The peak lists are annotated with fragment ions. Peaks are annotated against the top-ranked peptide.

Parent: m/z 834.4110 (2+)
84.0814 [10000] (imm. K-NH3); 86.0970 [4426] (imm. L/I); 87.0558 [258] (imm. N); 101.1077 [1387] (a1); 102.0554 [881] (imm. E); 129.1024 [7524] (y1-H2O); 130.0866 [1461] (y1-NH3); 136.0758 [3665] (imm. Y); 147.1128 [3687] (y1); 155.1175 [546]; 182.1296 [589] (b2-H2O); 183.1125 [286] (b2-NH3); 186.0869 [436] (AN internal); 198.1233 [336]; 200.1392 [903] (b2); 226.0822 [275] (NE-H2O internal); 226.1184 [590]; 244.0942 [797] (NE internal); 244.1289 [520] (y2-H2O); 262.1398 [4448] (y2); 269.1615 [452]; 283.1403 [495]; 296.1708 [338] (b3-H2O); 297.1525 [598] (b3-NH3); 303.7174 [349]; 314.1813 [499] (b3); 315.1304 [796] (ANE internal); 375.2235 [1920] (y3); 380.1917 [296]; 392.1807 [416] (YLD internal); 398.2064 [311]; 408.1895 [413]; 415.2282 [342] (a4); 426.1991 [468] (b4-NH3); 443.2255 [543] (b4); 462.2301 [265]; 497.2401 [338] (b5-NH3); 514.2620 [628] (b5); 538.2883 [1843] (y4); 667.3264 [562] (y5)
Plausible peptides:
* KANEAGTSEIEYLDK	secure
Calculated monoisotopic mass: 1666.8050 Da
Error: +1.5 ppm
Protein: Methionine--tRNA ligase (metG, A0A3F3HG39)
Protein's organism: Fructobacillus tropaeoli
Measured neutral mass: 1666.807 Da
Residues the ladder does not order: K1-A2, G6-I10

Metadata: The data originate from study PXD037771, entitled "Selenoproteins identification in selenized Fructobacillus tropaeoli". Species sampled: Fructobacillus tropaeoli. Experimental condition: strain: CRL 2034; material: cell-free extract; medium: MRSf; time: 24 h growth; extract: size-exclusion chromatography selenium peak fraction, trypsin digest. The protease here was trypsin. Fragment spectra were generated by HCD and measured on Q Exactive HF.